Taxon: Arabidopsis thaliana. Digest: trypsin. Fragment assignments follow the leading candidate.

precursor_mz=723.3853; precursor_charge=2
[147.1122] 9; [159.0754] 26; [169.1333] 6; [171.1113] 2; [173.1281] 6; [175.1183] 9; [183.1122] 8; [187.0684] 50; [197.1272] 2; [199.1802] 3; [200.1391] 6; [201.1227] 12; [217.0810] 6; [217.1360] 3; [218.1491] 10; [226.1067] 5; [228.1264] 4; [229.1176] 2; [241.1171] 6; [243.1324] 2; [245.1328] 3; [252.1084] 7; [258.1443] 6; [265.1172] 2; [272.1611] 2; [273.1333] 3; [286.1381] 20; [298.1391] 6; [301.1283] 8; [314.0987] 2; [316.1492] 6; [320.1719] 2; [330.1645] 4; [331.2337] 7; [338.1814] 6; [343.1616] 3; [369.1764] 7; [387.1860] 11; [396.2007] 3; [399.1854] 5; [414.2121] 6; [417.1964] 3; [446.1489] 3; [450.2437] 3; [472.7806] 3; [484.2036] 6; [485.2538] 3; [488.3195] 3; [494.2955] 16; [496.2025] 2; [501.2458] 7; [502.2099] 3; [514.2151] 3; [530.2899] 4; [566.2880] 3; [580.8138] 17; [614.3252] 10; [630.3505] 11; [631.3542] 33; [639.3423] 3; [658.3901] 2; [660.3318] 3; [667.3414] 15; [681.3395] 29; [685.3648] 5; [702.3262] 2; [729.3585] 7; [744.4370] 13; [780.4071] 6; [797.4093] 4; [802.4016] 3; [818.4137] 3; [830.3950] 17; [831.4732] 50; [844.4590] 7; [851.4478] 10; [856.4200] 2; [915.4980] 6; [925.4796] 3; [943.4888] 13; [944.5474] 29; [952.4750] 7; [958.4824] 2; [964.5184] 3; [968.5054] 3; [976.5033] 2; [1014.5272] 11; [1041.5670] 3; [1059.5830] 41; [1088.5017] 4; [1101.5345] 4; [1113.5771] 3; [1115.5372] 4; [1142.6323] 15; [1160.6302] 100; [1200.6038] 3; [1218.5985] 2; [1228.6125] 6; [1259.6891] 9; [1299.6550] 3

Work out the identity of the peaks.
y1 +K 147.1122, y2 +A 218.1491, y3 +L 331.2337, y4 +Y 494.2955, y5 +H 631.3542, y6 +L 744.4370, y7 +S 831.4732, y8 +L 944.5474, y8++ 472.7806, y9 +D 1059.5830, y9++ 530.2899, y10 +T 1160.6302, y10++ 580.8138, y11 +V 1259.6891, y11++ 630.3505, b2 +DA 187.0684, b3 +V 286.1381, b4 +T 387.1860, b5 +D 502.2099, b7 +LS 702.3262, b9 +LH 952.4750, b10 +Y 1115.5372, b11 +L 1228.6125, b12 +A 1299.6550, y2-H2O 200.1391, y2-NH3 201.1227, y5-NH3 614.3252, y9-H2O 1041.5670, y10-H2O 1142.6323, b4-H2O 369.1764, b5-H2O 484.2036, b8-H2O 797.4093, a2 159.0754, a3 258.1443, internal-AV 171.1113, internal-TD 217.0810, internal-DL 229.1176, internal-AVT 272.1611, internal-HY-CO 273.1333, internal-VTD-H2O 298.1391, internal-HY 301.1283, internal-VTD 316.1492, internal-SLH-H2O 320.1719, internal-TDL 330.1645, internal-SLH 338.1814, internal-LHY 414.2121, internal-TDLS 417.1964, internal-SLHY 501.2458

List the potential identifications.
DAVTDLSLHYLAK
Assignment confidence: 0.99

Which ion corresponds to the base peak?
Assignment for m/z 1160.6302: y10, i.e. the last 10 residues (TDLSLHYLAK), charge 1+.

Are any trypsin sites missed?
No missed cleavages.

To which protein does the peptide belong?
T-complex protein 1 subunit delta (CCT4, Q9LV21), residues 305 to 317 (other genes whose proteins hold it: 1).

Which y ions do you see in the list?
y1, y2, y3, y4, y5, y6, y7, y8, y9, y10 and y11.